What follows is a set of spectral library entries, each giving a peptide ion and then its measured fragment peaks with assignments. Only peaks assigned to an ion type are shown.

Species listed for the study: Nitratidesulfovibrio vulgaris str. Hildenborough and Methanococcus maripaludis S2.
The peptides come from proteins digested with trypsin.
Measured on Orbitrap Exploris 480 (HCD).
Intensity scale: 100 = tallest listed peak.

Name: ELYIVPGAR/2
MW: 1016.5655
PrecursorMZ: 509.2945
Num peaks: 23
102.055 3 a1
136.076 41 immonium Y
169.135 5 int(VP-CO)
175.120 9 y1
197.129 9 int(VP)
200.620 3 y4^2
215.140 45 a2
225.125 6 b2-H2O
243.135 20 b2
249.161 15 int(LY-CO)
277.156 12 int(LY)
303.178 2 y3
382.223 2 y4-H2O
383.205 13 y4-NH3
388.187 13 b3-H2O
400.232 100 y4
406.199 12 b3
473.278 8 int(YIVP)
482.277 3 y5-NH3
499.301 70 y5
501.274 7 b4-H2O
612.385 53 y6
775.450 63 y7
Assignment confidence: very strong, 99%

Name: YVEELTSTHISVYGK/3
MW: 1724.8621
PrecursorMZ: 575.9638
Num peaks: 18
102.056 8 immonium E
110.071 100 immonium H
129.103 91 y1-H2O
130.087 13 y1-NH3
136.076 65 immonium Y
147.113 27 y1
186.124 20 y2-H2O
204.134 13 y2
235.144 59 a2
263.141 11 b2
367.201 11 y3
496.266 12 y9^2
546.795 10 y10^2
553.298 10 y5
723.369 15 y13-H2O^2
732.377 21 y13^2
991.525 11 y9
1092.571 9 y10
Assignment confidence: very strong, 99%